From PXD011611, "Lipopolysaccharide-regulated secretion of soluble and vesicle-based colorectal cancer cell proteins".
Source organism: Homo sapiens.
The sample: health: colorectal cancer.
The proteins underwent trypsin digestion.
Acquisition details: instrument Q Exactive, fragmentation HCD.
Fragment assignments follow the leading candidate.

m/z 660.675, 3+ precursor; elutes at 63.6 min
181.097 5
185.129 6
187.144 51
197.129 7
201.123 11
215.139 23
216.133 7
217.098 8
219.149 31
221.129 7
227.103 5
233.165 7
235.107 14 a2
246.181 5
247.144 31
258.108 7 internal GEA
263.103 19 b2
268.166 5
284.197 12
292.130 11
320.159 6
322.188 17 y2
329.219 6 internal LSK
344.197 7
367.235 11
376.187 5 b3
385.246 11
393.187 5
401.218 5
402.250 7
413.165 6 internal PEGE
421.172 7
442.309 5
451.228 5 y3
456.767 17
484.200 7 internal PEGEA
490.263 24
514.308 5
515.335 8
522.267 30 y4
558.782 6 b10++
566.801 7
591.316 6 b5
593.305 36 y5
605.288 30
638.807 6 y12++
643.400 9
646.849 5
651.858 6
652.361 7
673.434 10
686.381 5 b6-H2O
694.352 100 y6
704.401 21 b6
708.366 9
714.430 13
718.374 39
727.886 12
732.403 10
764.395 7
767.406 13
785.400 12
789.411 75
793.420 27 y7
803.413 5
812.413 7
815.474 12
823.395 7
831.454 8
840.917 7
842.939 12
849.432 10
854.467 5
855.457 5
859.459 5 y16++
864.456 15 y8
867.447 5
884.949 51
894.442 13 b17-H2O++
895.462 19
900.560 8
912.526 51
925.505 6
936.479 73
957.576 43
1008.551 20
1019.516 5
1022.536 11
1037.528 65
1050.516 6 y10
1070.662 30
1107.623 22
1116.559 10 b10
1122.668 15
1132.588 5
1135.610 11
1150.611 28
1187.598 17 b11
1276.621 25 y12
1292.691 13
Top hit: FDLSKIPEGEAVTAAEFR
Est. probability: 0.99
Runners-up: none
PTMs: none; Calculated monoisotopic mass: 1979.0000 Da; Cleavages seen: 12 of 17; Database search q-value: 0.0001; Protein's organism: Homo sapiens